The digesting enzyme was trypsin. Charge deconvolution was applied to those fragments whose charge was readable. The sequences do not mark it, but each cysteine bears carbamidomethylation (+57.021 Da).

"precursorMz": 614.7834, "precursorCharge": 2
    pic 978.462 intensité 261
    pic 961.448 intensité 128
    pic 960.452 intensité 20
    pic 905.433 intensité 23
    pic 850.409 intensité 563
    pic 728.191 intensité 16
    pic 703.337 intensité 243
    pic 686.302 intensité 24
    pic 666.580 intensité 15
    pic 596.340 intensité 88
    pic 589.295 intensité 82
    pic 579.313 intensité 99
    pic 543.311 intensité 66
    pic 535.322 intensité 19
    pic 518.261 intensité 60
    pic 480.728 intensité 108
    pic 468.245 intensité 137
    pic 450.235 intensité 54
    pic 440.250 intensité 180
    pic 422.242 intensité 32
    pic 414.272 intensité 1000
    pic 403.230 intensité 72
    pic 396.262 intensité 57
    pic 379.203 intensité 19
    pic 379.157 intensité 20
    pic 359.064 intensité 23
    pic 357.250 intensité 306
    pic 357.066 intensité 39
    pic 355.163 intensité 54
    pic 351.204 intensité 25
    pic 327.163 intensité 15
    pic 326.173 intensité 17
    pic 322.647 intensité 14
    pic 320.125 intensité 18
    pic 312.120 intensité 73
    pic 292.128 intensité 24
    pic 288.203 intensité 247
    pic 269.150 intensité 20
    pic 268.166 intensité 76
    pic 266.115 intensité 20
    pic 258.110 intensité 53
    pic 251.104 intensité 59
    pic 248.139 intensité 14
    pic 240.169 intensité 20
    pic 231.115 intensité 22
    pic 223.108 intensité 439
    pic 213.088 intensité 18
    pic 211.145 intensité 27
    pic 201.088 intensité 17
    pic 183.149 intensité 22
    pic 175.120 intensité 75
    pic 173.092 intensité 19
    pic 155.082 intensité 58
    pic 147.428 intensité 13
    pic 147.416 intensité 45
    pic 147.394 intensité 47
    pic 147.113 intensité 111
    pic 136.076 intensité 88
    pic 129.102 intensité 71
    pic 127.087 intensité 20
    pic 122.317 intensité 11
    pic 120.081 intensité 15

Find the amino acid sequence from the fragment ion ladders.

The precursor ion (m/z 614.7834, charge 2+) has a neutral mass of 1227.552 Da.

y series (read from the C-terminus; start 19.018, water plus a proton):
y1 175.120: +156.102 = R
y2 288.203: +113.083 = L/I
y3 403.230: +115.027 = D
y4 518.261: +115.031 = D
y5 589.295: +71.034 = A
y6 703.337: +114.042 = N
y7 850.409: +147.072 = F
y8 978.462: +128.053 = Q
The whole peptide (MH+) lies 250.10 above the last y ion, matching possibly S + Y

In the b series, reading runs from the N-terminus and begins at a proton (1.007):
b2 251.104: +250.097 = possibly S + Y
b3 379.157: +128.053 = Q

Result: [250.097]QFNADDLR, incomplete where a mass is shown. Read L as L or I.

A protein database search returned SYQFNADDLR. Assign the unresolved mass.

250.097: SY, 250.095 by calculation
Peptide mass: 1227.552 Da (calculated).

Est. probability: 99%
Peak labels: 120.081 is imm(F); 136.076 is imm(Y); 175.120 is y1; 223.108 is a2; 251.104 is b2; 288.203 is y2; 292.128 is internal-YQ; 379.157 is b3; 403.230 is y3; 480.728 is y8-H2O 2+; 518.261 is y4; 589.295 is y5; 686.302 is y6-NH3; 703.337 is y6; 850.409 is y7; 960.452 is y8-H2O; 961.448 is y8-NH3; 978.462 is y8